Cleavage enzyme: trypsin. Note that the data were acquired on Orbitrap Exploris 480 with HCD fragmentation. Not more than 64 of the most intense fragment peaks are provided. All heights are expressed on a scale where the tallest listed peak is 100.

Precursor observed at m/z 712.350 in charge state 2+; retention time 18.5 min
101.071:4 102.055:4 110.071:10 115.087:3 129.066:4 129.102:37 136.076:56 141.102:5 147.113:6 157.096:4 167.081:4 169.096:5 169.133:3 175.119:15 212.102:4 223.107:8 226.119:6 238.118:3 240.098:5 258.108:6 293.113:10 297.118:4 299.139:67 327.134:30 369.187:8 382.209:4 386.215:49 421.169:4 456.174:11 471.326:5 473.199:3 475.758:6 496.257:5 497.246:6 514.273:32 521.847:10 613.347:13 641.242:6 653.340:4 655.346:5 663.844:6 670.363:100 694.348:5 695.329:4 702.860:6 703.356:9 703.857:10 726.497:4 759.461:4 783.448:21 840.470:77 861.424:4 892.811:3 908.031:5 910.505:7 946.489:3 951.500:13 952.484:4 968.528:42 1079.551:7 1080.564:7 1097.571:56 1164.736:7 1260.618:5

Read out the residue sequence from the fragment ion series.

From precursor m/z 712.350 and charge 2+, the neutral mass comes to 1422.685 Da.

y ions, from the C-terminus, starting at water plus a proton (19.018):
y1 175.119: +156.101 = R
y3 386.215: +211.096 = a gap that fits N + P (order open)
y4 514.273: +128.058 = Q
y5 613.347: +99.074 = V
y6 670.363: +57.016 = G
y7 783.448: +113.085 = L/I
y8 840.470: +57.022 = G
y9 968.528: +128.058 = Q
y10 1097.571: +129.043 = E
From the last y ion up to MH+: 326.12 = tentatively Y + Y

Take a proton (1.007) as the start and read the b series from the N-terminus:
b2 327.134: +326.127 = tentatively Y + Y
b3 456.174: +129.040 = E

So far the sequence reads {326.127}EQGLGVQ{211.096}R, with masses in place of the unread parts. L stands for leucine or isoleucine, which have the same mass.

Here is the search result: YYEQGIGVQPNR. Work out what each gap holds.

326.127: YY, 326.127 by calculation
211.096: PN, 211.096 by calculation
Peptide mass: 1422.689 Da (calculated).

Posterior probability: 99%
Peak assignments:
670.36: y6
840.47: y8
299.14: a2
136.08: immonium Y
1097.57: y10
386.22: y3
968.53: y9
129.10: GV-CO internal
514.27: y4
327.13: b2
783.45: y7
175.12: y1
613.35: y5
951.50: y9-NH3
456.17: b3
293.11: YE internal
369.19: y3-NH3
1080.56: y10-H2O isotope
1079.55: y10-H2O
226.12: QP internal
258.11: EQ internal
497.25: y4-NH3
240.10: EQ-H2O internal
421.17: YEQ internal
382.21: GVQP internal
101.07: immonium Q
212.10: PN internal
102.06: immonium E
653.34: y6-NH3
157.10: GV internal